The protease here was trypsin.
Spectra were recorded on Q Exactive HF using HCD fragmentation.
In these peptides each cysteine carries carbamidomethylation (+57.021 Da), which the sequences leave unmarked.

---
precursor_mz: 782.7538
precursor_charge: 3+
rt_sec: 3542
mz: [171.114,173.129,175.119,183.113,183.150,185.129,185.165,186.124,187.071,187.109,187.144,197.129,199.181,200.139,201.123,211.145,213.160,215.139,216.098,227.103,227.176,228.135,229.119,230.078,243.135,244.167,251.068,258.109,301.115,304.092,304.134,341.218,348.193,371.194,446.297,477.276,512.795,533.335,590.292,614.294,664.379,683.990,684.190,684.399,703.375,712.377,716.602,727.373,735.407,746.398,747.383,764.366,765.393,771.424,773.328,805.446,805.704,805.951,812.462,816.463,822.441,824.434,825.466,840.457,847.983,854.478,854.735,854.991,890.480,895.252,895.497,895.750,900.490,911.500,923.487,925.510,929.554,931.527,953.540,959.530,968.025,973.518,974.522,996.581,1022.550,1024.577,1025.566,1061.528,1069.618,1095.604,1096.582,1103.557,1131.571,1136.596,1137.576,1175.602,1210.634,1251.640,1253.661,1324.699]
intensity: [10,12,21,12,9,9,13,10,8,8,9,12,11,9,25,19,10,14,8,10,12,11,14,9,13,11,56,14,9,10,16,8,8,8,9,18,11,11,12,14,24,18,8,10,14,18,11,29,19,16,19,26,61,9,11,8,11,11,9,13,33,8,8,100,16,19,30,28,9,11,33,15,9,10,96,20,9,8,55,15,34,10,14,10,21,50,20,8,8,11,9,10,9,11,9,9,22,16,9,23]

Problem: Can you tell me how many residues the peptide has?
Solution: Length: 22 residues.

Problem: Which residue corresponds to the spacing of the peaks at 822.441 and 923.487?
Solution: A difference of 101.046 is observed; it matches threonine (T), residue mass 101.048.

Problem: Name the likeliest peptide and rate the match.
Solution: NLRDDLLLAADNVTSAMSSLVK
Chance of being right: 90%

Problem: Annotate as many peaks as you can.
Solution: 200.139 (a2); 215.139 (y4-17^2+); 228.135 (b2); 258.109 (internal AAD); 301.115 (internal ADN); 371.194 (internal LAAD); 446.297 (y4); 477.276 (b8^2+); 512.795 (b9^2+); 533.335 (y5); 614.294 (b5); 664.379 (y6); 703.375 (b13-18^2+); 712.377 (b13^2+); 727.373 (b6); 735.407 (y7); 812.462 (a7); 822.441 (y8); 840.457 (b7); 923.487 (y9); 953.540 (b8); 996.581 (a9); 1022.550 (y10); 1024.577 (b9); 1095.604 (b10); 1136.596 (y11); 1210.634 (b11); 1251.640 (y12); 1324.699 (b12)

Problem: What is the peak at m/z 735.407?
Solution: m/z 735.407 is labelled y7, which refers to the last 7 residues (AMSSLVK), charge 1+.